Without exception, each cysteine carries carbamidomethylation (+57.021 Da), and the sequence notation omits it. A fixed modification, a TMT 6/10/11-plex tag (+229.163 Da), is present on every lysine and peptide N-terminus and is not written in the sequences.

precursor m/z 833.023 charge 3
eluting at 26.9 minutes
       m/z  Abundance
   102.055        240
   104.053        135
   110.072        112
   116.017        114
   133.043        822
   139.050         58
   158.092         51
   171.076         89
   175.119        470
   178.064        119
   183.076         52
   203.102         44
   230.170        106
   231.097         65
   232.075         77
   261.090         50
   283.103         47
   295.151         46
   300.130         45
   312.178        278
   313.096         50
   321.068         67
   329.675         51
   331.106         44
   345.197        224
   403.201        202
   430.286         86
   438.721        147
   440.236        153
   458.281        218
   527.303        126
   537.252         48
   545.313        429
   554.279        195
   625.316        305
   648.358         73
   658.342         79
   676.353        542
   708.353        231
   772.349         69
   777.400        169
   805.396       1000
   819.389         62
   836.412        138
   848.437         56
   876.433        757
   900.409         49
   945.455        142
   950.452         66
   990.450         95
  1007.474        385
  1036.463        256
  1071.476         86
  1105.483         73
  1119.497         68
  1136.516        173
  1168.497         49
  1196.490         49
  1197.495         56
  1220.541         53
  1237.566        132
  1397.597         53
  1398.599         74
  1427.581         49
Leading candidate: DISMEACCTEGNQM[+15.9949]ANQHR
ID confidence: 99%
Close rivals: none in contention
Mods: oxidation on M14; Formula: C93[13C]4H158N31[15N]O37S4; Calculated mass: 2496.0453 Da; Intensity explained: 86%; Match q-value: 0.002; From protein: Fibulin-1 (Fbln1, D3ZQ25); Protein positions: 30-48; Organism: Rattus norvegicus; Measured neutral mass: 2496.047 Da; Residues whose order the peaks leave open: T9-E10, G11-N12
Assignments:
mz,ion
805.396,b5
133.043,Imm-C(cam)
876.433,b6
676.353,b4
175.119,y1
545.313,b3
1007.474,y9-CH4SO
625.316,y5
312.178,y2
1036.463,b7
102.055,Imm-E
708.353,y6-CH4SO
345.197,b1
458.281,b2
554.279,y4
1136.516,y10-CH4SO
777.400,a5
440.236,y3
836.412,y7-CH4SO
104.053,Imm-M
1237.566,y11-CH4SO
527.303,b3-H2O
110.072,Imm-H
230.170,whole tag
1071.476,y9
430.286,a2
658.342,b4-H2O
232.075,internal-AC
1398.599,y12-CH4SO iso1
648.358,a4
772.349,y6
321.068,internal-CC
950.452,y8-CH4SO
231.097,internal-TE
1197.495,b8 iso1
848.437,a6
1397.597,y12-CH4SO
158.092,y1-NH3
261.090,internal-ME
1168.497,a8
900.409,y7
1196.490,b8
537.252,y4-NH3
295.151,y2-NH3
300.130,internal-GNQ
203.102,internal-TE-CO

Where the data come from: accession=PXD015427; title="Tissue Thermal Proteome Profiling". The sample was obtained from Rattus norvegicus. The enzyme used for digestion was trypsin. MS/MS on Q Exactive, fragmentation by HCD.